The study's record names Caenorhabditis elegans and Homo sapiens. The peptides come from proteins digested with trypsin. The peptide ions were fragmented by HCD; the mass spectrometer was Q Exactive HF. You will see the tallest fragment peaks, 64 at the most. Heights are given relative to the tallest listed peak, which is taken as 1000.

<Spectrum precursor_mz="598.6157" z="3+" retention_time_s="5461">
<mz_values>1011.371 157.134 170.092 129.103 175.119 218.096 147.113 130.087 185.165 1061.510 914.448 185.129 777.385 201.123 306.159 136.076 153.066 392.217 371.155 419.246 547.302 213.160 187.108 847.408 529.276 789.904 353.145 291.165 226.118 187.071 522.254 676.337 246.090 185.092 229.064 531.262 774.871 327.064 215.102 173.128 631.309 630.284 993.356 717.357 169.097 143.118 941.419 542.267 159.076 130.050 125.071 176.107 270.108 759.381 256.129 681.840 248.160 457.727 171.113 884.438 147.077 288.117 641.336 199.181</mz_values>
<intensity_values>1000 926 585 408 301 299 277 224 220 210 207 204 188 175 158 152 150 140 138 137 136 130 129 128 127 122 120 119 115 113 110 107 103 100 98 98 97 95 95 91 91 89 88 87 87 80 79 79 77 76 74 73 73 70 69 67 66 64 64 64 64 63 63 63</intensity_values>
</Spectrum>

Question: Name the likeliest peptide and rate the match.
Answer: NMDATTVFHTFHTGSK
Probability correct: 99%
Competing matches: none

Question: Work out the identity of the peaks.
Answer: y(1)-H2O at 129.103, y(1)-NH3 at 130.087, y(1) at 147.113, a(2) at 218.096, b(2)-NH3 at 229.064, b(2) at 246.090, int(DAT-H2O) at 270.108, int(DAT) at 288.117, y(3) at 291.165, y(4) at 392.217, y(8)++ at 457.727, y(9)-H2O++ at 522.254, y(5) at 529.276, y(9)++ at 531.262, y(11)++ at 631.309, y(6) at 676.337, y(12)++ at 681.840, y(13)++ at 717.357, y(7)-H2O at 759.381, y(14)++ at 774.871, y(7) at 777.385, y(8) at 914.448, y(9) at 1061.510